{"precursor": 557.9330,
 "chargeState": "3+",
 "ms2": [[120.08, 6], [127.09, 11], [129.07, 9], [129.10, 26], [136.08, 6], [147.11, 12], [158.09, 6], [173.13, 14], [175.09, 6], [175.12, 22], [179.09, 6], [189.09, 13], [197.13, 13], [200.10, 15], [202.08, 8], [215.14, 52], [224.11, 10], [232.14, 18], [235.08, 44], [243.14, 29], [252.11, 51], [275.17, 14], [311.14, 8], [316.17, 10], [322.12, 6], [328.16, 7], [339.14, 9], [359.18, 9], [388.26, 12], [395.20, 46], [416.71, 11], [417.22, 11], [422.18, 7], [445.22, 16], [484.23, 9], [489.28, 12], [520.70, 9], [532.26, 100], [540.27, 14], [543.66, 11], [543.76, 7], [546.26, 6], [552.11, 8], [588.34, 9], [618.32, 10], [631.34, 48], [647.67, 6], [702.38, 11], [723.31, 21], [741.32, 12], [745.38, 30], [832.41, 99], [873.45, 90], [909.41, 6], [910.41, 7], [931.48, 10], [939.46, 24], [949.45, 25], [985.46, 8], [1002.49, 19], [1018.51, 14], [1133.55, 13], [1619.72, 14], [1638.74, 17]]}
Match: NHSTVDSVSNVHYGR (0.99)
Monoisotopic mass: 1670.7761 Da
Error: +0.6 ppm
Bonds covered: 12 of 14
Protein: Glycosyltransferase family 4 protein (HWQ14_12980, A0A7H8UF14)
Protein positions: 35-49
Protein's organism: Enterobacter cloacae
Residues the ladder does not order: N1-H2, T4-V5
Assigned peaks: 136.08 imm(Y), 158.09 y_1-NH3+, 175.12 y_1+, 189.09 int(ST), 202.08 int(SN), 224.11 a_2+, 232.14 y_2+, 235.08 b_2-NH3+, 252.11 b_2+, 316.17 y_5++, 322.12 b_3-NH3+, 339.14 b_3+, 395.20 y_3+, 416.71 y_7++, 422.18 b_4-H2O+, 445.22 y_12+++, 532.26 y_4+, 631.34 y_5+, 723.31 b_7-H2O+, 741.32 b_7+, 745.38 y_6+, 832.41 y_7+, 909.41 b_9-H2O+, 931.48 y_8+, 1018.51 y_9+, 1133.55 y_10+

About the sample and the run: organism=Enterobacter cloacae. Experimental condition: strain: ATCC 23355; material: cell lysate; extract: streptavidin enrichment of click-labelled proteins. The proteins were cleaved with trypsin. MS/MS acquired on Q Exactive Plus. Fragment peaks have been charge-reduced to 1+ wherever their charge could be determined.